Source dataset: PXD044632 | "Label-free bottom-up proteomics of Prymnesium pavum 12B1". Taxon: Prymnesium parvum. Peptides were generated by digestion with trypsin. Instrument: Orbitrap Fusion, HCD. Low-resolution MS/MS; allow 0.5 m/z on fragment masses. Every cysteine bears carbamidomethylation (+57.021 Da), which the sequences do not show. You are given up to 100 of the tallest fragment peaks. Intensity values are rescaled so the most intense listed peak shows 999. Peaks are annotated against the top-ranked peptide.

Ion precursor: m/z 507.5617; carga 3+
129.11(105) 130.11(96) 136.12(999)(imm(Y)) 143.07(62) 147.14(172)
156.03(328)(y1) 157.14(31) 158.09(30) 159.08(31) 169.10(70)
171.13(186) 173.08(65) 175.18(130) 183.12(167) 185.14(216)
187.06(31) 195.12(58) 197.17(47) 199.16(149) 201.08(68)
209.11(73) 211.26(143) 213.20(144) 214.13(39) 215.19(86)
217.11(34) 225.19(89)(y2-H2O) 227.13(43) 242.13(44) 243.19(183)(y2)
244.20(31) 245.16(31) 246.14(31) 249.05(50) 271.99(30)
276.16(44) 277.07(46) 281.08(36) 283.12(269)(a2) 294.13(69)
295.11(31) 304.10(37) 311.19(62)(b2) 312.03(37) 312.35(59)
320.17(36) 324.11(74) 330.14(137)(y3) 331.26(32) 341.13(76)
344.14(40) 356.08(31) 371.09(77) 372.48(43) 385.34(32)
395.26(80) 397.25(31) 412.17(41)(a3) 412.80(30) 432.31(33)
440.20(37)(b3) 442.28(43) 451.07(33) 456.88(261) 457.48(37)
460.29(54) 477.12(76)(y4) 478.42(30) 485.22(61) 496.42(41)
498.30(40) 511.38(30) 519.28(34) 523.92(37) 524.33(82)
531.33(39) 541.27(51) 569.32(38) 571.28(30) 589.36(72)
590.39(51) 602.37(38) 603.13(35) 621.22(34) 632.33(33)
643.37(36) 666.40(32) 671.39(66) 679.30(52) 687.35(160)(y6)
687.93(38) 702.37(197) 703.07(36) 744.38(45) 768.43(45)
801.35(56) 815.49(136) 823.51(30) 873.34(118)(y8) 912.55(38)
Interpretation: YFEAHGEPLFSSH
How sure: 99%
Alternatives: n/a
Modifications: none | Chemical formula: C71H93N17O21 | Monoisotopic mass: 1519.6732 Da | Precursor error: -6.5 ppm | Organism: Prymnesium parvum | Observed mass: 1519.663 Da | Termini: one end was not made by the enzyme